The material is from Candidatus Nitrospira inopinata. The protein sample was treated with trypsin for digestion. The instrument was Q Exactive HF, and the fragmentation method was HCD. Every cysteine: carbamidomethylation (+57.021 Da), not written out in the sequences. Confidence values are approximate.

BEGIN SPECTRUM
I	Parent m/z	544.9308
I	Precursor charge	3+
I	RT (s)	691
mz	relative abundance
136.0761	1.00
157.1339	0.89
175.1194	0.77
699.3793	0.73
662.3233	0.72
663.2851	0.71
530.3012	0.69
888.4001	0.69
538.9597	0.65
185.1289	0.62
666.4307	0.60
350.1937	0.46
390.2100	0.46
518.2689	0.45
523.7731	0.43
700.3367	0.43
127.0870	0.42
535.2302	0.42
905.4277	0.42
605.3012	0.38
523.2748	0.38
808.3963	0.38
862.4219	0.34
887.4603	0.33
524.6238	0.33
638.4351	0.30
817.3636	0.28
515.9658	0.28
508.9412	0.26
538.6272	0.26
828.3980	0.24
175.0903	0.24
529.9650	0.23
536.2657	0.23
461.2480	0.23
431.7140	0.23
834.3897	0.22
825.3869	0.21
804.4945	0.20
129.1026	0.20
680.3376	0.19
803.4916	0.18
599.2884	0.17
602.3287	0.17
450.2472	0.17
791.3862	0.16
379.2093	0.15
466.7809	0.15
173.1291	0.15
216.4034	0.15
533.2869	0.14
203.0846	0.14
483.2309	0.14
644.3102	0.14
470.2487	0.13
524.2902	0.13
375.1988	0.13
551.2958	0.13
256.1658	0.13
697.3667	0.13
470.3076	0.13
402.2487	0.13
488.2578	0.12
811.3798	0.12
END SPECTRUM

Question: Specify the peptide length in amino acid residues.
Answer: 17 residues in total.

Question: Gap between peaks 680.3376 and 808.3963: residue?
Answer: gap=128.0587; residue=glutamine (Q); residue mass=128.0586

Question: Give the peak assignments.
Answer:
175.12 → y1 +R
390.21 → y4 +GAS
461.25 → y5 +A
518.27 → y6 +G
605.30 → y7 +S
662.32 → y8 +G
825.39 → y9 +Y
379.21 → b4
450.25 → b5 +A
551.30 → b6 +T
680.34 → b7 +E
808.40 → b8 +Q
644.31 → y8-H2O
533.29 → b6-H2O
136.08 → imm(Y)

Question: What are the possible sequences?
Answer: AAVHATEQYGSGAGASR
Conf.: very high, 99%

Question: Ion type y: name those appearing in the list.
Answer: y1, y4, y5, y6, y7, y8 and y9.

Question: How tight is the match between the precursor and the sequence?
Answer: Using the theoretical m/z of 544.9290, one obtains an error of +3.3 ppm.